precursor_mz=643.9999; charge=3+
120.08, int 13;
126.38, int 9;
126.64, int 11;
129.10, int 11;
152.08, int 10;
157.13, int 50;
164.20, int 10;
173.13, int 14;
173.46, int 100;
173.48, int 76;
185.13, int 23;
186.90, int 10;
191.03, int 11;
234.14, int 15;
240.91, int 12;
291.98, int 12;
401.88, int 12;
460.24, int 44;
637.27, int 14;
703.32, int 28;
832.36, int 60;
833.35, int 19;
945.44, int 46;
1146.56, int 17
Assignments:
y7+: 832.36
a2+: 157.13
y8+: 945.44
y4+: 460.24
y6+: 703.32
b2+: 185.13
y2+: 234.14
y1-H2O+: 129.10
Leading candidate: AIVDC(+57.02)IISIIEENPESK (good, 90%)
Formula: C83H140N20O30S; Mass error: +0.7 ppm; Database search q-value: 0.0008; Measured neutral mass: 1928.978 Da

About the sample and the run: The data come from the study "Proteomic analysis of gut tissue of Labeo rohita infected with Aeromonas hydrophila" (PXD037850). Sampled organism(s): Labeo rohita. Sample conditions: material: intestine tissue; treatment: vehicle (PBS injection); time: 48 hours post infection. Protein cleavage by trypsin. The fragmentation method was HCD, and the measurements were made on Orbitrap Fusion.